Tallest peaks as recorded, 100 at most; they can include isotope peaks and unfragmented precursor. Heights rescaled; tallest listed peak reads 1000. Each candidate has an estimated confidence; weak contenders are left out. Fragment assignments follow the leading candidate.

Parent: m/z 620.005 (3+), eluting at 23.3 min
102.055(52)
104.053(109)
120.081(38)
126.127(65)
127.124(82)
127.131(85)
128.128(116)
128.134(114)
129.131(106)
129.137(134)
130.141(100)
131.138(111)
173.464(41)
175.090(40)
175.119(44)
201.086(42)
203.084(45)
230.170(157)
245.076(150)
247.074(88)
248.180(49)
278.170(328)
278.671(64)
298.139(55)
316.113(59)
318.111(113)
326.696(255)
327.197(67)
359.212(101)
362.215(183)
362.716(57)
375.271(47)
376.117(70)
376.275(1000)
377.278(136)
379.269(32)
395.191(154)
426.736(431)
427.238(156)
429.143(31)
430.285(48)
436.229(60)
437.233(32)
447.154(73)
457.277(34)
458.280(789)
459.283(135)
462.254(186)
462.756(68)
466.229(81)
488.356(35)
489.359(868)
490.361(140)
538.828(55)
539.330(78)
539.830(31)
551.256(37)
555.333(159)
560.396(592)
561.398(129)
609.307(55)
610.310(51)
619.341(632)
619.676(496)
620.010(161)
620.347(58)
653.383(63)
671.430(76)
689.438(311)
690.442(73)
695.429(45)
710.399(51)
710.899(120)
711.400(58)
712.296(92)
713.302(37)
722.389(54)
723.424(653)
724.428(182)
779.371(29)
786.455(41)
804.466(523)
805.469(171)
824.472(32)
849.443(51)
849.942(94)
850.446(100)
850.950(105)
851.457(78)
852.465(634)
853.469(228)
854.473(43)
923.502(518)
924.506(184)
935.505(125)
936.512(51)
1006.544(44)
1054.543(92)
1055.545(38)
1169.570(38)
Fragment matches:
  376.275 y1
  489.359 y2
  560.396 y3
  689.438 y4
  804.466 y5
  935.505 y6
  1006.544 y7
  359.212 b1
  458.280 b2
  555.333 b3
  723.424 b5
  852.465 b6
  923.502 b7
  1054.543 b8
  1169.570 b9
  671.430 y4-18
  786.455 y5-18
  430.285 a2
  695.429 a5
  824.472 a6
  175.090 int(AM-28)
  201.086 int(AE)
  203.084 int(AM)
  245.076 int(DE)
  247.074 int(MD)
  298.139 int(PAE)
  316.113 int(DEA)
  318.111 int(AMD)
  376.117 int(MDE)
  395.191 int(PPAE)
  447.154 int(EAMD)
  466.229 int(PPAEA)
  102.055 Imm-E
  104.053 Imm-M
  230.170 whole tag
  126.127 reporter ion
  127.124 reporter ion
  127.131 reporter ion
  128.128 reporter ion
  128.134 reporter ion
  129.131 reporter ion
  129.137 reporter ion
  130.141 reporter ion
  131.138 reporter ion
  377.278 y1 M+1
  459.283 b2 M+1
  490.361 y2 M+1
  561.398 y3 M+1
  690.442 y4 M+1
  724.428 b5 M+1
  805.469 y5 M+1
  853.469 b6 M+1
  854.473 b6 M+2
  924.506 b7 M+1
  936.512 y6 M+1
  1055.545 b8 M+1
Possible sequences:
- (tmt)-EVPPAEAMDEAIK(tmt) (near certain)
Molecular formula: C76[13C]8H138N16[15N]2O26S
Calculated monoisotopic mass: 1856.9959 Da
From protein: tRNA ligase (CTHT_0034810, G0S6G2)
Position in protein: 599-611
Precursor neutral mass: 1856.993 Da
Residues whose order the peaks leave open: P4-A5

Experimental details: Derived from Thermochaetoides thermophila. Peptides were produced with trypsin as the protease. Measured on Q Exactive Plus (HCD).